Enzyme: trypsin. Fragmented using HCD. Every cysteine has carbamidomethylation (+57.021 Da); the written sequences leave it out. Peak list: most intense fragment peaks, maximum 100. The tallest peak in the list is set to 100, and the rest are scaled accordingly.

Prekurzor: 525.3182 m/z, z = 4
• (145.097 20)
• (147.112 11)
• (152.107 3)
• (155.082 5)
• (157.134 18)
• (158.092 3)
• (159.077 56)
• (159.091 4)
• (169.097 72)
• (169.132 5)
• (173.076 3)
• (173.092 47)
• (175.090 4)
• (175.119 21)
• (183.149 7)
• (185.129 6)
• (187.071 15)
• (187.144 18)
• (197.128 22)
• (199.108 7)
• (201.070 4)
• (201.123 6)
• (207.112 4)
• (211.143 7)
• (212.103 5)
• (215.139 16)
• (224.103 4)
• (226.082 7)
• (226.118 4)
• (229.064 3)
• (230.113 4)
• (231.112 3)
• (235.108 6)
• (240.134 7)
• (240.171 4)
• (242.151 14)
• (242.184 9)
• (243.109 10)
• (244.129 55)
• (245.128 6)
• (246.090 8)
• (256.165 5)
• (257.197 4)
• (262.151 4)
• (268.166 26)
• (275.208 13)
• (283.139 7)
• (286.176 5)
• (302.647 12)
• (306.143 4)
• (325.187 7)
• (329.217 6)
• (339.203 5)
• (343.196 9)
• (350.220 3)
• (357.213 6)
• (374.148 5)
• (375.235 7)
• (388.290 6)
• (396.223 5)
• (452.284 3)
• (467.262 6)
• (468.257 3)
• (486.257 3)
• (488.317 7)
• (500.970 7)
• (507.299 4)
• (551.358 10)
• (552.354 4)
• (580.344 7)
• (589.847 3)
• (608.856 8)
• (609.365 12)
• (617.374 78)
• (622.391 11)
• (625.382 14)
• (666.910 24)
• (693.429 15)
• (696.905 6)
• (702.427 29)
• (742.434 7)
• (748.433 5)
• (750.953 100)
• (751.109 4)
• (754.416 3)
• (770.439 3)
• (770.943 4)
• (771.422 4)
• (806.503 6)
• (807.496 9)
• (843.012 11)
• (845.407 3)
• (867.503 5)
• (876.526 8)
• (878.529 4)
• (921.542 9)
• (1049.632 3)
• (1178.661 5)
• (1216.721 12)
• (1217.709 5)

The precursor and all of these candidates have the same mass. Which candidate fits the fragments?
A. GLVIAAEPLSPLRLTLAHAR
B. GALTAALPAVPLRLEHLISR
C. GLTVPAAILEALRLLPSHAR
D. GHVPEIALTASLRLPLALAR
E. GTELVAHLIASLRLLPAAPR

Answer: B (GALTAALPAVPLRLEHLISR). b and y ions that find a matching peak: 1 for A, 17 for B, 1 for C, 1 for D and 4 for E.

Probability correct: 99%
Peak annotations: 158.092: y1-NH3+, 175.119: y1+, 226.118: TAA-H2O internal, 242.151: b3+, 244.129: TAA internal, 245.128: y2-NH3+, 256.165: AAL internal, 262.151: y2+, 268.166: PAV internal, 286.176: ALT internal, 325.187: b4-H2O+, 343.196: b4+, 357.213: ALTA internal, 375.235: y3+, 396.223: b5-H2O+, 467.262: b6-H2O+, 488.317: y4+, 500.970: y13+++, 580.344: b7-H2O+, 608.856: y10-NH3++, 617.374: y10++, 625.382: y5+, 666.910: y11++, 693.429: y12-H2O++, 702.427: y12++, 742.434: y13-NH3++, 748.433: b9-H2O+, 750.953: y13++, 754.416: y6+, 807.496: y14++, 843.012: y15++, 867.503: y7+, 878.529: y16++, 1049.632: precursor++, 1216.721: y10-NH3+